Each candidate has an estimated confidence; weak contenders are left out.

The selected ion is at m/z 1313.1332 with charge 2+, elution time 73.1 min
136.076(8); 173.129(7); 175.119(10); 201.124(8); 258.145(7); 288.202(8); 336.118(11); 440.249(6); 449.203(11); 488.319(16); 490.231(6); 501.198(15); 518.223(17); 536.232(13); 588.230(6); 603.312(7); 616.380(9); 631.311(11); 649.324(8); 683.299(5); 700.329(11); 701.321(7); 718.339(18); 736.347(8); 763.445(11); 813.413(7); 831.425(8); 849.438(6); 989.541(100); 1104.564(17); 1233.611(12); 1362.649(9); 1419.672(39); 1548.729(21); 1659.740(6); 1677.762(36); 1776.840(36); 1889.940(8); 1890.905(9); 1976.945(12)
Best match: SLGYDLSIVEEGEEDPEFQSILR
Estimated confidence: firm, 99%
Could also be: none
Chemical formula: C115H177N27O43
Mass error: +0.9 ppm
Share of listed intensity explained: 85%
Bond coverage: 18 of 22
Protein's organism: Stylophora pistillata
Precursor neutral mass: 2624.252 Da
Interpreted peaks:
175.119  y1
288.202  y2
488.319  y4
616.380  y5
763.445  y6
989.541  y8
1104.564  y9
1233.611  y10
1362.649  y11
1419.672  y12
1548.729  y13
1677.762  y14
1776.840  y15
1976.945  y17
201.124  b2
258.145  b3
536.232  b5
649.324  b6
736.347  b7
849.438  b8
1659.740  y14-H2O
518.223  b5-H2O
631.311  b6-H2O
718.339  b7-H2O
831.425  b8-H2O
173.129  a2
336.118  int(GYD)
449.203  int(LGYD)
136.076  imm(Y)

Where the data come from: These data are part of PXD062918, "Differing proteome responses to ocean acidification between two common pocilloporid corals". The sample analysed here came from Stylophora pistillata. Sample conditions: material: whole body tissue; treatment: seawater pCO2 ~940 ppm; time: 62 days; medium: seawater at 28 C; method: Q Exactive HF, label-free. Digested with trypsin. The technique used to fragment the peptides was HCD.